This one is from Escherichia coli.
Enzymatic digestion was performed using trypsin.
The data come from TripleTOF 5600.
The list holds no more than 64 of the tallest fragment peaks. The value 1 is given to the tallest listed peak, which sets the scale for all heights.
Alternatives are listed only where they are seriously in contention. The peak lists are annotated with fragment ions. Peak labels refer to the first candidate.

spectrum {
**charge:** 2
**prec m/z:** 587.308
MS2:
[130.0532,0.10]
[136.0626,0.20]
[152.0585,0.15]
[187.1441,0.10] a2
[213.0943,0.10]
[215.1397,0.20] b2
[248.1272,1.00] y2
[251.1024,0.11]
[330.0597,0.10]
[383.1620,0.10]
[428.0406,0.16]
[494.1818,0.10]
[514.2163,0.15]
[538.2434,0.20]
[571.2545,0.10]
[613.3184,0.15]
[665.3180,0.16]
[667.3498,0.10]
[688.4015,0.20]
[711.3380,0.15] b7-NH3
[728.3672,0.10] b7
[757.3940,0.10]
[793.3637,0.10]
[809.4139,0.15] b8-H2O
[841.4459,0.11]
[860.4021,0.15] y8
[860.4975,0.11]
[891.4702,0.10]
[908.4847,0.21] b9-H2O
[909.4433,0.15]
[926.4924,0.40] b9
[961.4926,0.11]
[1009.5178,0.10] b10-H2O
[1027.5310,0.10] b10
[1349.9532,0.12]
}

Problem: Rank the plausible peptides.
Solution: TIVNGNEVVTQ
Probability correct: 0.99

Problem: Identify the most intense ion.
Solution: Ion y2 is the peak at m/z 248.1272: the last 2 residues (TQ), charge 1+.

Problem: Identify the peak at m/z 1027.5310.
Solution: The ion b10 accounts for m/z 1027.5310: the first 10 residues (TIVNGNEVVT), charge 1+.

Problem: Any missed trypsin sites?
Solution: No missed cleavages.